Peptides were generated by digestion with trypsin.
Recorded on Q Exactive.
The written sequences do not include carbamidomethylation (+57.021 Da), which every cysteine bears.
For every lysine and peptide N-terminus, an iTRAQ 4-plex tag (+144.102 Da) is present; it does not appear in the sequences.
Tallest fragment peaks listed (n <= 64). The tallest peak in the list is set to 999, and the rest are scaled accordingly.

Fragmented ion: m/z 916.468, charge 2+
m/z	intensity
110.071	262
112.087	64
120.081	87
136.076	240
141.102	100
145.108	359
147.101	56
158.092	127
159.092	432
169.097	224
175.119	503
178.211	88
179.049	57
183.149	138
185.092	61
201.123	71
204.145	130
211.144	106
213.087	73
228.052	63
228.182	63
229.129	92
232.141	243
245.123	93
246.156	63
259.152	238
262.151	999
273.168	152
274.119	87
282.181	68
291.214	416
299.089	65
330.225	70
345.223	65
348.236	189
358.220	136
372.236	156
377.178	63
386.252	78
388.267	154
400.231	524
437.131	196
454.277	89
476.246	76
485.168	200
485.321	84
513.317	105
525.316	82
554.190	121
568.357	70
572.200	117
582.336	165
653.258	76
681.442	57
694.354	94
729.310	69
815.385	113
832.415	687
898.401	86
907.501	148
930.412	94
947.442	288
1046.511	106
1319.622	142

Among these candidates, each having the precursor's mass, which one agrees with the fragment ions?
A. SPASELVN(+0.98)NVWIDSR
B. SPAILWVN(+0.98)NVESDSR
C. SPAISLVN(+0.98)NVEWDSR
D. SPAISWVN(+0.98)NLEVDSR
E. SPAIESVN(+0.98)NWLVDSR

The answer is D.

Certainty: very strong, 99%
Peak annotations: 112.087 [Imm-R-17], 141.102 [internal PA-28], 145.108 [intact tag], 158.092 [y(1)-17], 159.092 [Imm-W], 169.097 [internal PA], 175.119 [y(1)], 201.123 [internal IS], 204.145 [a(1)], 232.141 [b(1)], 245.123 [y(2)-17], 262.151 [y(2)], 274.119 [internal SW], 282.181 [internal PAI], 372.236 [a(3)], 377.178 [y(3)], 400.231 [b(3)], 476.246 [y(4)], 485.321 [a(4)], 513.317 [b(4)], 582.336 [b(5)-18], 815.385 [y(7)-17], 832.415 [y(7)], 930.412 [y(8)-17], 947.442 [y(8)], 1046.511 [y(9)], 1319.622 [y(11)]